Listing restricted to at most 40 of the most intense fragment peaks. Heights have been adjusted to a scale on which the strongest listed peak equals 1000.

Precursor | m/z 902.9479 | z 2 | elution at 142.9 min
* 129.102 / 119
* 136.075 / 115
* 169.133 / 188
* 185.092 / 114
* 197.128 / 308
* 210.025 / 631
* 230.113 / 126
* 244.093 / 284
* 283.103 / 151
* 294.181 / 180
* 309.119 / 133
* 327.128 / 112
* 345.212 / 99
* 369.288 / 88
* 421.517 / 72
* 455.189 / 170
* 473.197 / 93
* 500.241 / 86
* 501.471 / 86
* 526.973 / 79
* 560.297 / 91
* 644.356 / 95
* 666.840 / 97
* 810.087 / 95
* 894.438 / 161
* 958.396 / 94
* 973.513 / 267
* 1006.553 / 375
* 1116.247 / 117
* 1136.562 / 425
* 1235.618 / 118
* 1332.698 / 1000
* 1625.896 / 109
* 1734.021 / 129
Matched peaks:
y(2)	294.181
y(8)	973.513
y(9)	1136.562
y(11)	1332.698
b(2)	230.113
b(4)	473.197
y(1)-H2O	129.102
b(3)-NH3	327.128
b(4)-H2O	455.189
precursor-NH3^2	894.438
internal PV-CO	169.133
internal PV	197.128
internal NE	244.093
immonium Y	136.075
Best match: QTNEPVYASNFFLFK
Confidence: 90%
Next best: none
Calculated monoisotopic mass: 1803.8832 Da | Error: -1.1 ppm | Backbone bonds with an ion: 5 of 14 | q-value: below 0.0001 | Protein: Small ribosomal subunit protein bS6m (mrps-6, O61791) | Position in protein: 55-69 | Residues the ladder does not order: Q1-T2, N3-E4, P5-V6, A8-L13, F14-K15

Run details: Sample source (organism): Caenorhabditis elegans. Sample conditions: material: whole worms; extract: tryptic digest of worm lysate. For digestion, trypsin was used. Note that the instrument was Q Exactive.